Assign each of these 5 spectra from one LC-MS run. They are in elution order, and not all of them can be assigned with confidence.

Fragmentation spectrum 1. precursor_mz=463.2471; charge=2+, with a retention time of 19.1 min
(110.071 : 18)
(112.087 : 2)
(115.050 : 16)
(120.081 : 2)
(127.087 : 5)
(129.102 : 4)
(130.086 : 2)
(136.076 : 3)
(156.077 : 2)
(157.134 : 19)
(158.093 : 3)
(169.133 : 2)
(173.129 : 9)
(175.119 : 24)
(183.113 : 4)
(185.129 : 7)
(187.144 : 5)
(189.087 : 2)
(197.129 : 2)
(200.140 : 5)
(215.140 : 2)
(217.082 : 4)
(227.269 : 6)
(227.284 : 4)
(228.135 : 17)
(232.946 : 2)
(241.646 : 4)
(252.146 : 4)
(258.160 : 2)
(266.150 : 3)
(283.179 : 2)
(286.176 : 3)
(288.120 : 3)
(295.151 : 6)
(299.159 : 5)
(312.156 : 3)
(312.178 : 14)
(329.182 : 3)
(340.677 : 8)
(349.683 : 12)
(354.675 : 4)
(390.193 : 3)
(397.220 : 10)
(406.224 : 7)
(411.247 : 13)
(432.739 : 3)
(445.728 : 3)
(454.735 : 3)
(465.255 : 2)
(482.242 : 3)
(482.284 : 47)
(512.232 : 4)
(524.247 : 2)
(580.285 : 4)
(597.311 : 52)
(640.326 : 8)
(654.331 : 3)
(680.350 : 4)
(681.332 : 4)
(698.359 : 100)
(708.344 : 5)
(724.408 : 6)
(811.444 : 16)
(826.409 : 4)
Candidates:
* (+43.01)-ALTDAVHR: probable, 90%
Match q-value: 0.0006
Annotation:
(110.071 : 18) H immonium
(112.087 : 2) R-NH3 immonium
(115.050 : 16) b1
(120.081 : 2) n/a
(127.087 : 5) n/a
(129.102 : 4) n/a
(130.086 : 2) n/a
(136.076 : 3) n/a
(156.077 : 2) n/a
(157.134 : 19) n/a
(158.093 : 3) y1-NH3
(169.133 : 2) n/a
(173.129 : 9) n/a
(175.119 : 24) y1
(183.113 : 4) n/a
(185.129 : 7) n/a
(187.144 : 5) LT-CO internal
(189.087 : 2) TD-CO internal
(197.129 : 2) LT-H2O internal
(200.140 : 5) a2
(215.140 : 2) LT internal
(217.082 : 4) TD internal
(227.269 : 6) n/a
(227.284 : 4) n/a
(228.135 : 17) b2
(232.946 : 2) n/a
(241.646 : 4) y4++
(252.146 : 4) n/a
(258.160 : 2) n/a
(266.150 : 3) n/a
(283.179 : 2) n/a
(286.176 : 3) n/a
(288.120 : 3) TDA internal
(295.151 : 6) y2-NH3
(299.159 : 5) y5++
(312.156 : 3) n/a
(312.178 : 14) y2
(329.182 : 3) b3
(340.677 : 8) y6-H2O++
(349.683 : 12) y6++
(354.675 : 4) n/a
(390.193 : 3) n/a
(397.220 : 10) y7-H2O++
(406.224 : 7) y7++
(411.247 : 13) y3
(432.739 : 3) n/a
(445.728 : 3) n/a
(454.735 : 3) p-NH3++
(465.255 : 2) y4-NH3
(482.242 : 3) n/a
(482.284 : 47) y4
(512.232 : 4) n/a
(524.247 : 2) n/a
(580.285 : 4) y5-NH3
(597.311 : 52) y5
(640.326 : 8) n/a
(654.331 : 3) n/a
(680.350 : 4) y6-H2O
(681.332 : 4) y6-NH3
(698.359 : 100) y6
(708.344 : 5) n/a
(724.408 : 6) n/a
(811.444 : 16) y7
(826.409 : 4) n/a

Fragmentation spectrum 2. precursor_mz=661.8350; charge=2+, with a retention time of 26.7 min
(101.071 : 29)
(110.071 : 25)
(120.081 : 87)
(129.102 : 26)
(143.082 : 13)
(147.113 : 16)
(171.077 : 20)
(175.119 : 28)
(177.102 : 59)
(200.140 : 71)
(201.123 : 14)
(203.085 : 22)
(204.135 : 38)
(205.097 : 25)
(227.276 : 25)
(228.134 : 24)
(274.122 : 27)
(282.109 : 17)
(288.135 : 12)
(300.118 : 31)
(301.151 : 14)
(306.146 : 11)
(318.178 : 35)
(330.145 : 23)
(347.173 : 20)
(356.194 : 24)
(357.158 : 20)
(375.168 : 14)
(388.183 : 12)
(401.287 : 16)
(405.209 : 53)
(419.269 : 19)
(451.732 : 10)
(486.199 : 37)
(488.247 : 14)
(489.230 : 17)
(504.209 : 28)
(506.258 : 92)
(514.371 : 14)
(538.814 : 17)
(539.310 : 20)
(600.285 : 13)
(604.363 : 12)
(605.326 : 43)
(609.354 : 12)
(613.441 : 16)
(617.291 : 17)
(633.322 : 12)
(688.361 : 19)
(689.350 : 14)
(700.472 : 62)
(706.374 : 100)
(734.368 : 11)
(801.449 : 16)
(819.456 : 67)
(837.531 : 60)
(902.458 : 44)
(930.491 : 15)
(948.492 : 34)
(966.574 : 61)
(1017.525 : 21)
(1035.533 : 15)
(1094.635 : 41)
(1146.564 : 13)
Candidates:
* GFTS(-18.01)EITVTSNGK: uncertain, 60%
* GFT(-18.01)SEITVTSNGK: outside chance, 15%
* GFTSE(-18.01)ITVTSNGK: outside chance, 10%
Annotation for the leading candidate:
(101.071 : 29) n/a
(110.071 : 25) n/a
(120.081 : 87) F immonium
(129.102 : 26) y1-H2O
(143.082 : 13) TS(-18.01)-CO internal
(147.113 : 16) y1
(171.077 : 20) TS(-18.01) internal
(175.119 : 28) n/a
(177.102 : 59) a2
(200.140 : 71) n/a
(201.123 : 14) TV internal
(203.085 : 22) n/a
(204.135 : 38) y2
(205.097 : 25) b2
(227.276 : 25) n/a
(228.134 : 24) n/a
(274.122 : 27) n/a
(282.109 : 17) TS(-18.01)E-H2O internal
(288.135 : 12) b3-H2O
(300.118 : 31) TS(-18.01)E internal
(301.151 : 14) y3-NH3
(306.146 : 11) b3
(318.178 : 35) y3
(330.145 : 23) n/a
(347.173 : 20) a4
(356.194 : 24) n/a
(357.158 : 20) b4-H2O
(375.168 : 14) b4
(388.183 : 12) y4-NH3
(401.287 : 16) n/a
(405.209 : 53) y4
(419.269 : 19) n/a
(451.732 : 10) n/a
(486.199 : 37) b5-H2O
(488.247 : 14) y5-H2O
(489.230 : 17) y5-NH3
(504.209 : 28) b5
(506.258 : 92) y5
(514.371 : 14) n/a
(538.814 : 17) n/a
(539.310 : 20) n/a
(600.285 : 13) n/a
(604.363 : 12) n/a
(605.326 : 43) y6
(609.354 : 12) n/a
(613.441 : 16) n/a
(617.291 : 17) b6
(633.322 : 12) y12++
(688.361 : 19) y7-H2O
(689.350 : 14) y7-NH3
(700.472 : 62) n/a
(706.374 : 100) y7
(734.368 : 11) n/a
(801.449 : 16) y8-H2O
(819.456 : 67) y8
(837.531 : 60) n/a
(902.458 : 44) n/a
(930.491 : 15) y9-H2O
(948.492 : 34) y9
(966.574 : 61) n/a
(1017.525 : 21) y10
(1035.533 : 15) n/a
(1094.635 : 41) n/a
(1146.564 : 13) n/a

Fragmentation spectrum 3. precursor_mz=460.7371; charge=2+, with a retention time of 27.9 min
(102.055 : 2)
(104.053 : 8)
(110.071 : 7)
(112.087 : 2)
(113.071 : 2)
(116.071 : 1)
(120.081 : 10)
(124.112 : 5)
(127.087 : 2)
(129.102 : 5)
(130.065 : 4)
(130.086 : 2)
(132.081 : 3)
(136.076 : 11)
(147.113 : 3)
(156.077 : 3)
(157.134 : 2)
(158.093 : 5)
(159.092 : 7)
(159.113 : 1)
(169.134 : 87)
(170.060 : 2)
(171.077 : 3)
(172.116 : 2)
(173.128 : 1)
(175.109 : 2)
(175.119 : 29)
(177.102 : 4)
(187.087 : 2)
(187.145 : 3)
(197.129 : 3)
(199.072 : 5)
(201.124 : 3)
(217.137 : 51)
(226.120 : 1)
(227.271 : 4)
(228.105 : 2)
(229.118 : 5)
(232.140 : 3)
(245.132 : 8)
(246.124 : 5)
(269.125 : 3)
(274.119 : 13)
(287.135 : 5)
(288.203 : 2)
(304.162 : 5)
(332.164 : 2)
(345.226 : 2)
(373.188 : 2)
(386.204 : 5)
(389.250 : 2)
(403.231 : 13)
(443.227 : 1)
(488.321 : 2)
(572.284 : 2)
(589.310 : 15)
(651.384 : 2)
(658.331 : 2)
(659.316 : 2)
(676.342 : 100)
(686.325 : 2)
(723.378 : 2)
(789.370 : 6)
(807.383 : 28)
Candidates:
* LMSWVER: secure, 99%
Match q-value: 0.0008
Annotation:
(102.055 : 2) E immonium
(104.053 : 8) M immonium
(110.071 : 7) n/a
(112.087 : 2) R-NH3 immonium
(113.071 : 2) n/a
(116.071 : 1) n/a
(120.081 : 10) n/a
(124.112 : 5) n/a
(127.087 : 2) n/a
(129.102 : 5) n/a
(130.065 : 4) n/a
(130.086 : 2) n/a
(132.081 : 3) n/a
(136.076 : 11) n/a
(147.113 : 3) n/a
(156.077 : 3) n/a
(157.134 : 2) n/a
(158.093 : 5) y1-NH3
(159.092 : 7) W immonium
(159.113 : 1) n/a
(169.134 : 87) n/a
(170.060 : 2) n/a
(171.077 : 3) n/a
(172.116 : 2) n/a
(173.128 : 1) n/a
(175.109 : 2) n/a
(175.119 : 29) y1
(177.102 : 4) n/a
(187.087 : 2) n/a
(187.145 : 3) n/a
(197.129 : 3) n/a
(199.072 : 5) n/a
(201.124 : 3) VE-CO internal
(217.137 : 51) a2
(226.120 : 1) n/a
(227.271 : 4) n/a
(228.105 : 2) n/a
(229.118 : 5) VE internal
(232.140 : 3) n/a
(245.132 : 8) b2
(246.124 : 5) SW-CO internal
(269.125 : 3) n/a
(274.119 : 13) SW internal
(287.135 : 5) y2-NH3
(288.203 : 2) n/a
(304.162 : 5) y2
(332.164 : 2) b3
(345.226 : 2) n/a
(373.188 : 2) SWV internal
(386.204 : 5) y3-NH3
(389.250 : 2) n/a
(403.231 : 13) y3
(443.227 : 1) n/a
(488.321 : 2) n/a
(572.284 : 2) y4-NH3
(589.310 : 15) y4
(651.384 : 2) n/a
(658.331 : 2) y5-H2O
(659.316 : 2) y5-NH3
(676.342 : 100) y5
(686.325 : 2) n/a
(723.378 : 2) n/a
(789.370 : 6) y6-H2O
(807.383 : 28) y6

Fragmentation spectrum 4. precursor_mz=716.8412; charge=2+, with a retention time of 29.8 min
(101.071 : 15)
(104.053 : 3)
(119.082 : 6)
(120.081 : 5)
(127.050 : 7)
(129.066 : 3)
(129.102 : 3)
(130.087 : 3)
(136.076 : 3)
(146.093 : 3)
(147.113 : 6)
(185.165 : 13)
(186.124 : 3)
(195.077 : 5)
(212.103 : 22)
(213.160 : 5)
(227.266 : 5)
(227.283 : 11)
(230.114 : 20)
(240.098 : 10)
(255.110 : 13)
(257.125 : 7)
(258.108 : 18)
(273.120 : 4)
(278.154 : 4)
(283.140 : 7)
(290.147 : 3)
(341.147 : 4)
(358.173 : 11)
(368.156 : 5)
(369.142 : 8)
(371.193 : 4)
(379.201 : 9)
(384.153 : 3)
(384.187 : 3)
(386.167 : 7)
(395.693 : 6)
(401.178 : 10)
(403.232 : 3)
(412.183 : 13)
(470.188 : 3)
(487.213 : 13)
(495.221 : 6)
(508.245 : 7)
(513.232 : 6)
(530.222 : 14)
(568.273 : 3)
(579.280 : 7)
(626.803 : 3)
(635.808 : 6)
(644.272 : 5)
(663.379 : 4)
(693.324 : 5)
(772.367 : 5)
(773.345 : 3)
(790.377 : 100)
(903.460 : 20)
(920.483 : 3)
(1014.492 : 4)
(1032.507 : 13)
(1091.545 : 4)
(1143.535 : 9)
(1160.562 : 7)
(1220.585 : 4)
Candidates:
* (+43.01)-TQQEIPNAETMK: probable, 90%
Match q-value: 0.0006
Annotation:
(101.071 : 15) Q immonium
(104.053 : 3) M immonium
(119.082 : 6) n/a
(120.081 : 5) n/a
(127.050 : 7) n/a
(129.066 : 3) n/a
(129.102 : 3) y1-H2O
(130.087 : 3) y1-NH3
(136.076 : 3) n/a
(146.093 : 3) n/a
(147.113 : 6) y1
(185.165 : 13) n/a
(186.124 : 3) n/a
(195.077 : 5) n/a
(212.103 : 22) PN internal
(213.160 : 5) n/a
(227.266 : 5) n/a
(227.283 : 11) n/a
(230.114 : 20) QE-CO internal
(240.098 : 10) QE-H2O internal
(255.110 : 13) b2-H2O
(257.125 : 7) QQ internal
(258.108 : 18) QE internal
(273.120 : 4) b2
(278.154 : 4) y2
(283.140 : 7) PNA internal
(290.147 : 3) n/a
(341.147 : 4) n/a
(358.173 : 11) n/a
(368.156 : 5) QQE-H2O internal
(369.142 : 8) n/a
(371.193 : 4) QEI internal
(379.201 : 9) y3
(384.153 : 3) b3-NH3
(384.187 : 3) n/a
(386.167 : 7) QQE internal
(395.693 : 6) y7++
(401.178 : 10) b3
(403.232 : 3) n/a
(412.183 : 13) PNAE internal
(470.188 : 3) n/a
(487.213 : 13) n/a
(495.221 : 6) n/a
(508.245 : 7) y4
(513.232 : 6) PNAET internal
(530.222 : 14) b4
(568.273 : 3) n/a
(579.280 : 7) y5
(626.803 : 3) n/a
(635.808 : 6) y11-H2O++
(644.272 : 5) PNAETM internal
(663.379 : 4) n/a
(693.324 : 5) y6
(772.367 : 5) y7-H2O
(773.345 : 3) y7-NH3
(790.377 : 100) y7
(903.460 : 20) y8
(920.483 : 3) n/a
(1014.492 : 4) y9-H2O
(1032.507 : 13) y9
(1091.545 : 4) n/a
(1143.535 : 9) y10-NH3
(1160.562 : 7) y10
(1220.585 : 4) n/a

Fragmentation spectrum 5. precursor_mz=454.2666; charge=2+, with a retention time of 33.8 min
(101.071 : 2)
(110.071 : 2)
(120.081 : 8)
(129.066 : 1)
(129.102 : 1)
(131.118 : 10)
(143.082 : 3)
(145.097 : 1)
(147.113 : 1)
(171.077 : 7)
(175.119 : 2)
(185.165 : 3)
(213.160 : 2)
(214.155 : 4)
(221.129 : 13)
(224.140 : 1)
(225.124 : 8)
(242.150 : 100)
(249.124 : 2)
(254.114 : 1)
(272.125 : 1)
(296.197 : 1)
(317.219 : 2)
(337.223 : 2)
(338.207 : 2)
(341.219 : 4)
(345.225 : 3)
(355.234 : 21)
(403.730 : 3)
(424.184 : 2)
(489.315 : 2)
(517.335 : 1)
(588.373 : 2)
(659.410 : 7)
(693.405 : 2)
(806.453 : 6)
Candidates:
* TFAASLGLK: probable, 90%
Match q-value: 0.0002
Annotation:
(101.071 : 2) n/a
(110.071 : 2) n/a
(120.081 : 8) F immonium
(129.066 : 1) n/a
(129.102 : 1) y1-H2O
(131.118 : 10) n/a
(143.082 : 3) n/a
(145.097 : 1) n/a
(147.113 : 1) y1
(171.077 : 7) n/a
(175.119 : 2) n/a
(185.165 : 3) n/a
(213.160 : 2) n/a
(214.155 : 4) n/a
(221.129 : 13) a2
(224.140 : 1) n/a
(225.124 : 8) n/a
(242.150 : 100) n/a
(249.124 : 2) b2
(254.114 : 1) n/a
(272.125 : 1) n/a
(296.197 : 1) n/a
(317.219 : 2) y3
(337.223 : 2) n/a
(338.207 : 2) n/a
(341.219 : 4) n/a
(345.225 : 3) n/a
(355.234 : 21) n/a
(403.730 : 3) n/a
(424.184 : 2) n/a
(489.315 : 2) n/a
(517.335 : 1) y5
(588.373 : 2) y6
(659.410 : 7) y7
(693.405 : 2) n/a
(806.453 : 6) n/a

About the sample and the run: Protease: trypsin. Fragmentation technique: HCD.